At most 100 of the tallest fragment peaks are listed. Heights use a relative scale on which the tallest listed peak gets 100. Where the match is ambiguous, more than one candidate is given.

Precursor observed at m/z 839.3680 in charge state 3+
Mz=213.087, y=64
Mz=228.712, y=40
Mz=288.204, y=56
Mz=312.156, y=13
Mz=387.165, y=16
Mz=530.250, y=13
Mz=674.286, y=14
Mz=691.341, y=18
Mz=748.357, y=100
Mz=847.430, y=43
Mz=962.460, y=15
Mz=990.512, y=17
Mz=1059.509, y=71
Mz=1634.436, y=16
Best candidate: FNSENVMTEEEFPDVGSGGSDLR
Match confidence: fairly high
Modified residues: none
Chemical formula: C105H158N28O42S
Precursor error: +0.5 ppm
Explained intensity: 82%
Protein match: NADH-ubiquinone oxidoreductase 75 kDa subunit, mitochondrial (nuo-5, Q9N4Y8)
Residues whose order the peaks leave open: F1-F12, S17-D21, L22-R23
What each peak is: 288.204 [y2], 691.341 [y7], 748.357 [y8], 847.430 [y9], 962.460 [y10], 1059.509 [y11], 530.250 [y11(2+)], 674.286 [b6-NH3], 213.087 [PD internal], 312.156 [PDV internal]

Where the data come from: The sample was sourced from Caenorhabditis elegans. Young adult worms sonicated in PTS buffer; biotinylated proteins enriched on streptavidin agarose; reduced, alkylated, trypsin digested, detergent removed, C18 desalted. Sample conditions: material: whole animals, neuronal proteins labelled by TurboID; genotype: pkc-1(nj3) loss of function; pan-neuronal TurboID; time: young adult; extract: streptavidin-enriched proteins, total peptides. enzyme=trypsin. The instrument in this experiment was Q Exactive HF; ions were fragmented by HCD.